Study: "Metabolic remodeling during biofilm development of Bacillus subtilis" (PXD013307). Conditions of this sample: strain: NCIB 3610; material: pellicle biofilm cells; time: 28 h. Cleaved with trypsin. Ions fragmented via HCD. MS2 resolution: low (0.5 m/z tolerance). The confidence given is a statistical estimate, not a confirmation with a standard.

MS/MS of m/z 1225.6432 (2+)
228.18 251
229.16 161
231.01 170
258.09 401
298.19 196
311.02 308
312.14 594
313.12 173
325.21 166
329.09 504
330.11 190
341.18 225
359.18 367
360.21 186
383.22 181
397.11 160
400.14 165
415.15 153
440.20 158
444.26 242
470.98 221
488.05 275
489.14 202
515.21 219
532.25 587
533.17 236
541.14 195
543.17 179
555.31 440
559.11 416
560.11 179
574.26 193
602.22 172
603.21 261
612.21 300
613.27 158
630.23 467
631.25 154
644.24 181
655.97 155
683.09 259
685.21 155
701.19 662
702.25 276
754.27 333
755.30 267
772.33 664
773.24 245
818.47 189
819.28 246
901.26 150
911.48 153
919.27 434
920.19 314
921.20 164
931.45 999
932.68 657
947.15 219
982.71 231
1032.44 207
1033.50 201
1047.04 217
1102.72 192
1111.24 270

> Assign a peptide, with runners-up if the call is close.
TEQEAAAAFIKPFDLSQAPLFR
Est. probability: 99%

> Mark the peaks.
b2 231.01
b3 359.18
b4-NH3 470.98
b4 488.05
y4-NH3 515.21
y4 532.25
y4 isotope 533.17
b5-H2O 541.14
b5 559.11
b5 isotope 560.11
a6 602.22
y5 603.21
b6-H2O 612.21
b6-H2O isotope 613.27
b6 630.23
b6 isotope 631.25
b7 701.19
b7 isotope 702.25
b8-H2O 754.27
b8 772.33
b8 isotope 773.24
y7 818.47
b9-H2O 901.26
b9 919.27
b9 isotope 920.19
y8 931.45
b10 1032.44

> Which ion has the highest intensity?
Ion y8 is the peak at m/z 931.45: the last 8 residues (LSQAPLFR), charge 1+.

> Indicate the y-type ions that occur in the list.
y4, y5, y7 and y8.